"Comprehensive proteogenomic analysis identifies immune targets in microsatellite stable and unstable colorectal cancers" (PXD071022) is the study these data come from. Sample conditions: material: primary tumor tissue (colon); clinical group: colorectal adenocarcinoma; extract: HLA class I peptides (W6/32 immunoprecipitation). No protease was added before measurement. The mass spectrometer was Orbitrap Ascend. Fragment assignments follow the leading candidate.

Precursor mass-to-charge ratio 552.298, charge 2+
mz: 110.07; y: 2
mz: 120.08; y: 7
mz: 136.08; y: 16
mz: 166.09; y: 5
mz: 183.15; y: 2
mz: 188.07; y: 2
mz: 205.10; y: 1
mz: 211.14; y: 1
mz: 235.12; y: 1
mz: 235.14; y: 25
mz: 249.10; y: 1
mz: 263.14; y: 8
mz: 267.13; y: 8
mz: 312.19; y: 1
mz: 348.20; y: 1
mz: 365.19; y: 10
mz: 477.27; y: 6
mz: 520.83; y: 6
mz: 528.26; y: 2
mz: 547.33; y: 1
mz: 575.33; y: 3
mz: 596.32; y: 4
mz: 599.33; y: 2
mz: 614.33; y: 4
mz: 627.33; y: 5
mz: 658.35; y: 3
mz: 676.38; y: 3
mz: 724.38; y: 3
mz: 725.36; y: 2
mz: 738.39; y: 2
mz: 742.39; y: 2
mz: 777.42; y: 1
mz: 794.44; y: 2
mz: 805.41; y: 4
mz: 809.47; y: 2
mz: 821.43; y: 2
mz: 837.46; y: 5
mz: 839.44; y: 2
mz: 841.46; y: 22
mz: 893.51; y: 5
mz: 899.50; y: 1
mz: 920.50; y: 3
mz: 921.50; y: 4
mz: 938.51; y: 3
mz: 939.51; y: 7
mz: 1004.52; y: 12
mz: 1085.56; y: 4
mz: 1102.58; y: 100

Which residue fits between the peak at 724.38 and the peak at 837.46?
Observed difference: 113.08. Matching residue: leucine or isoleucine (L/I). Residue mass: 113.08.

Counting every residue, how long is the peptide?
9 amino acid residues.

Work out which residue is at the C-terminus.
The residue is phenylalanine (F).

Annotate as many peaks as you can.
ion	m/z
y1+ +F	166.09
y2+ +T	267.13
y4+ +PI	477.27
y5+ +H	614.33
y6+ +Q	742.39
y7+ +V	841.46
y8+ +Y	1004.52
b2+ +VY	263.14
b5+ +VQH	627.33
b6+ +P	724.38
b7+ +I	837.46
b8+ +T	938.51
y5-H2O+	596.32
y6-NH3+	725.36
b8-H2O+	920.50
a2+	235.14
a5+	599.33
a7+	809.47
internal-PI-CO	183.15
internal-PI	211.14
internal-HP	235.12
internal-PIT	312.19
internal-HPI	348.20
internal-VQH	365.19
internal-YVQH	528.26
imm H	110.07
imm F	120.08
imm Y	136.08

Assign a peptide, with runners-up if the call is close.
VYVQHPITF
Estimated probability: 0.99